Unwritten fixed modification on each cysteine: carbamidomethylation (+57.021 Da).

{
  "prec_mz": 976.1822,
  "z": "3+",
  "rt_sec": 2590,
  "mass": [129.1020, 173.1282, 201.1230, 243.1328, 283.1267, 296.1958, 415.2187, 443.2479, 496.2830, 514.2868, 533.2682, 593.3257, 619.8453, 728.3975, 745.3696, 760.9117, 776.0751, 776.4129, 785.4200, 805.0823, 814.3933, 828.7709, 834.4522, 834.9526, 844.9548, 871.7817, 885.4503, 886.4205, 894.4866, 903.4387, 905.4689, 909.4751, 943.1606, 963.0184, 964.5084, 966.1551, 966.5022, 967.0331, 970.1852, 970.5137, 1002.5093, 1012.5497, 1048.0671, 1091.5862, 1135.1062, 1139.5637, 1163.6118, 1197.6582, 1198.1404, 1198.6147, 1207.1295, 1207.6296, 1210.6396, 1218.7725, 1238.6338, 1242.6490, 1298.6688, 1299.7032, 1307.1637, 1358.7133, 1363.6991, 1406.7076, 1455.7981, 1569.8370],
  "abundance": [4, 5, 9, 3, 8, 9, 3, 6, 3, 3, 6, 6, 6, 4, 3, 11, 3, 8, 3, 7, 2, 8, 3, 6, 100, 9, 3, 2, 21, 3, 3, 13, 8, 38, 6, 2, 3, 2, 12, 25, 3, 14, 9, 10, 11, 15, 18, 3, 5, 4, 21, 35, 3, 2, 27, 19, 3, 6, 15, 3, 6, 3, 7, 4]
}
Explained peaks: y(17)++ = 844.9548, y(19)++ = 963.0184, y(25)++ isotope = 1207.6296, b(13) = 1238.6338, precursor-NH3+++ = 970.5137, y(25)++ = 1207.1295, y(18)++ = 894.4866, y(26)++ = 1242.6490, y(24)++ = 1163.6118, b(12) = 1139.5637, y(27)++ = 1307.1637, y(20)++ = 1012.5497, y(28)+++ = 909.4751, precursor-H2O+++ = 970.1852, y(15)++ = 760.9117, y(23)++ = 1135.1062, y(22)++ = 1091.5862, y(27)+++ = 871.7817, b(2) = 201.1230, y(21)++ = 1048.0671, b(3)-H2O = 296.1958, y(29)+++ = 943.1606, y(28)++ = 1363.6991, y(11)++ = 619.8453, y(5) = 533.2682, b(4) = 443.2479, a(2) = 173.1282, y(25)-NH3++ = 1198.6147, int(TIEA) = 415.2187, y(27)-NH3++ = 1298.6688, b(5) = 514.2868, int(RIEP) = 496.2830, b(8) = 745.3696, b(11) = 1002.5093, int(IE) = 243.1328, b(15) = 1406.7076, a(13) = 1210.6396, b(10) = 903.4387, b(9)-H2O = 814.3933
Rank 1: VTIEASGSSAVHVPAPGGAPPIRIEPSSSR
Posterior probability: 99%
Formula: C126H208N38O42
Monoisotopic mass: 2925.5308 Da
Precursor mass error: -2.1 ppm
Explained intensity: 82%
Cleavages seen: 16 of 29
Protein: Basement membrane-specific heparan sulfate proteoglycan core protein (HSPG2, P98160)
Protein positions: 2808-2837
Organism: Homo sapiens
Measured neutral mass: 2925.525 Da
Order not fixed by the main ion series: P14-A15, P16-A19, P20-E25, P26-R30

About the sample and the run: The origin of the sample is Homo sapiens. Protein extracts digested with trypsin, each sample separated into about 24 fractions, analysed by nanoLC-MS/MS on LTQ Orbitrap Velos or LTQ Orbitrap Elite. Fragmentation was done with HCD.